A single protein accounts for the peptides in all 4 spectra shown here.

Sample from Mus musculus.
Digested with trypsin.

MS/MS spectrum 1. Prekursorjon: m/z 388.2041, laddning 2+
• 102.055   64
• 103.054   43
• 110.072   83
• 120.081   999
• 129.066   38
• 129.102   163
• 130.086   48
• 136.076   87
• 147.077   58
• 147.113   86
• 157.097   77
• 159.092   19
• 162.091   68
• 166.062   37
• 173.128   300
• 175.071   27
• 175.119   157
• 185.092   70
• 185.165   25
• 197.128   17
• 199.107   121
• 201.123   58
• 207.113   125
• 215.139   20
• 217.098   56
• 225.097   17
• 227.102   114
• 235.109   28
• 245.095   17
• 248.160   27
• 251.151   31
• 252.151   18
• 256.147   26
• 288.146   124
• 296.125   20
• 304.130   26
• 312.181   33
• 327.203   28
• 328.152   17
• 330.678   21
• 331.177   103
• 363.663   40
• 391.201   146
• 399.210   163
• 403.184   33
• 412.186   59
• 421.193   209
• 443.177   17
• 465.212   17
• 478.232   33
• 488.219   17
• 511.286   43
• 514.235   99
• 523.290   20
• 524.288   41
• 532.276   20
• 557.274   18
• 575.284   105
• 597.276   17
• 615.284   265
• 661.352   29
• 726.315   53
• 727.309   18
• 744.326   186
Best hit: SIPSPM(+15.99)K
Confidence in the match: very high, 98%
Peak labels: 129.102 [y1-H2O]; 130.086 [y1-NH3]; 147.113 [y1]; 173.128 [a2]; 201.123 [b2]; 256.147 [y5-CH4SO++]; 288.146 [y5++]; 327.203 [y3-CH4SO]; 391.201 [y3]; 478.232 [y4]; 511.286 [y5-CH4SO]; 557.274 [y5-H2O]; 575.284 [y5]
Likely co-fragmented peptide: FSSPETDSHR [z=3] - 175.119 [y1]; 235.109 [b2]; 399.210 [y3]; 514.235 [y4]; 615.284 [y5]; 744.326 [y6]

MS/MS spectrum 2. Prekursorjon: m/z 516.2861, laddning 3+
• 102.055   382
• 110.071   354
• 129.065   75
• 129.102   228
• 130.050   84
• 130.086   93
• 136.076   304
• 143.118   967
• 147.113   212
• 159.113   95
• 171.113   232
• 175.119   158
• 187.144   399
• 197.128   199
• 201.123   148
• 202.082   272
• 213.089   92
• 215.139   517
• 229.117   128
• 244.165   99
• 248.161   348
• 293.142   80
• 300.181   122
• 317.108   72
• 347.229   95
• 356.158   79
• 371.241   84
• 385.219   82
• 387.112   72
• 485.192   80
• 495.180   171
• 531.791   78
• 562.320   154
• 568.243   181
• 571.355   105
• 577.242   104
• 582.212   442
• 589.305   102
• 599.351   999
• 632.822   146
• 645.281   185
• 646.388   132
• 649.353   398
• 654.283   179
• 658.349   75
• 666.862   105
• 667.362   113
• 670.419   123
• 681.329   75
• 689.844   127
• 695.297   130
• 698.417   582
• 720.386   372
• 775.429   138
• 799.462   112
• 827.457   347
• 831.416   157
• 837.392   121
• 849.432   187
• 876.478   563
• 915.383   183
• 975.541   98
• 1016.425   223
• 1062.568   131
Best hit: TIRVEVEASNTVTK
Confidence in the match: very high, 99%
Peak labels: 102.055 [immonium E]; 129.102 [y1-H2O]; 130.086 [y1-NH3]; 147.113 [y1]; 187.144 [a2]; 197.128 [b2-H2O]; 201.123 [int TV]; 202.082 [int SN]; 215.139 [b2]; 229.117 [int VE]; 248.161 [y2]; 300.181 [b5++]; 347.229 [y3]; 371.241 [b3]; 385.219 [int RVE]; 562.320 [y5]; 571.355 [a5]; 599.351 [b5]; 649.353 [y6]; 658.349 [y12-NH3++]; 666.862 [y12++]; 667.362 [y12++ isotope]; 698.417 [b6]; 720.386 [y7]; 799.462 [a7]; 827.457 [b7]; 831.416 [y8-H2O]; 849.432 [y8]
Likely co-fragmented peptide: ELPGHTGYLSC(+57.02)C(+57.02)R [z=3] - 175.119 [y1]; 495.180 [y3]; 582.212 [y4]; 695.297 [y5]; 915.383 [y7]; 1016.425 [y8]

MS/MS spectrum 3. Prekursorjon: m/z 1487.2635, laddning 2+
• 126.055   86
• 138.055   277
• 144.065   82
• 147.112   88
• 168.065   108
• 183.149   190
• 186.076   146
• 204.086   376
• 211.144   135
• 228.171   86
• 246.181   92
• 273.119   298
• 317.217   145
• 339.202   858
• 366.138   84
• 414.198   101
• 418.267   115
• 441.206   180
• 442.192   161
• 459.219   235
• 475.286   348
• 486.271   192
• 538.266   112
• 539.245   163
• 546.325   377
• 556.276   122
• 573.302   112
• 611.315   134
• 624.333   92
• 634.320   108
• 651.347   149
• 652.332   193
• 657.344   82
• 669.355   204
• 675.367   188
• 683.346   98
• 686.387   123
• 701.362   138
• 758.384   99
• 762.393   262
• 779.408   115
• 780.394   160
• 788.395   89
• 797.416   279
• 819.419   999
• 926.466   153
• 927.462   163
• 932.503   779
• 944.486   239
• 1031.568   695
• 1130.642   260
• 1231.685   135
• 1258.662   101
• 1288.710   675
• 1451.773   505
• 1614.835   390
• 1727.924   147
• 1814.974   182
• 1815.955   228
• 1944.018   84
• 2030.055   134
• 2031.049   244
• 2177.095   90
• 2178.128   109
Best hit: SVTGNPLQFSQSLYYGTVVLGSEAGTAVK
Confidence in the match: very high, 99%
Peak labels: 147.112 [y1]; 183.149 [int PL-CO]; 211.144 [int PL]; 228.171 [y2-H2O]; 246.181 [y2]; 273.119 [int TGN]; 317.217 [y3]; 339.202 [int PLQ]; 418.267 [y4]; 441.206 [b5-H2O]; 442.192 [b5-NH3]; 459.219 [b5]; 475.286 [y5]; 486.271 [int PLQF]; 538.266 [b6-H2O]; 539.245 [b6-NH3]; 546.325 [y6]; 556.276 [b6]; 573.302 [int PLQFS]; 651.347 [b7-H2O]; 652.332 [b7-NH3]; 669.355 [b7]; 675.367 [y7]; 701.362 [int PLQFSQ]; 762.393 [y8]; 779.408 [b8-H2O]; 780.394 [b8-NH3]; 797.416 [b8]; 819.419 [y9]; 926.466 [b9-H2O]; 927.462 [b9-NH3]; 932.503 [y10]; 944.486 [b9]; 1031.568 [y11]; 1130.642 [y12]; 1231.685 [y13]; 1288.710 [y14]; 1451.773 [y15]; 1614.835 [y16]; 1727.924 [y17]; 2030.055 [y20]; 2031.049 [y20 isotope]; 2177.095 [y21]

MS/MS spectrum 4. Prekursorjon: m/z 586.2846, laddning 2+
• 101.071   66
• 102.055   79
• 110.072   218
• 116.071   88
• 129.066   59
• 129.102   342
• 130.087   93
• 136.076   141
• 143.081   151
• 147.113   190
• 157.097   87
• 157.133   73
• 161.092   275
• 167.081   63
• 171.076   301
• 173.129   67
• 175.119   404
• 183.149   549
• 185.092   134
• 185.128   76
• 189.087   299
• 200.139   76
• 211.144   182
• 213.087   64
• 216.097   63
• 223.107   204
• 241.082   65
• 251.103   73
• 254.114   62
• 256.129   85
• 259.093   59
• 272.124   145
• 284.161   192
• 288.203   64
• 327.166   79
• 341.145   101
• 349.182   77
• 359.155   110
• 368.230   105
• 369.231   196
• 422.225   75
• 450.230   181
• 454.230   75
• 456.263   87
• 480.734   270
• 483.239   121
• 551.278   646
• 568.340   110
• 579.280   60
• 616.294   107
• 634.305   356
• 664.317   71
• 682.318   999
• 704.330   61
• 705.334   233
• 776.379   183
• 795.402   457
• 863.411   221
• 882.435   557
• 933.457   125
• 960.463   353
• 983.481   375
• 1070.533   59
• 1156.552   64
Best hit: TSTSLMTTSSR
Confidence in the match: very high, 99%
Peak labels: 161.092 [a2]; 171.076 [b2-H2O]; 175.119 [y1]; 189.087 [b2]; 272.124 [b3-H2O]; 349.182 [y3]; 359.155 [b4-H2O]; 450.230 [y4]; 483.239 [y9-H2O++]; 551.278 [y5]; 682.318 [y6]; 704.330 [b7-H2O]; 795.402 [y7]; 882.435 [y8]; 983.481 [y9]

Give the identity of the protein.
Cadherin-related family member 5 (Cdhr5, Q8VHF2).

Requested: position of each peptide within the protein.
SIPSPMK (317-323), SVTGNPLQFSQSLYYGTVVLGSEAGTAVK (349-377), TIRVEVEASNTVTK (430-443), TSTSLMTTSSR (558-568).

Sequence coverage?
Covered residues: 61/831 (7%).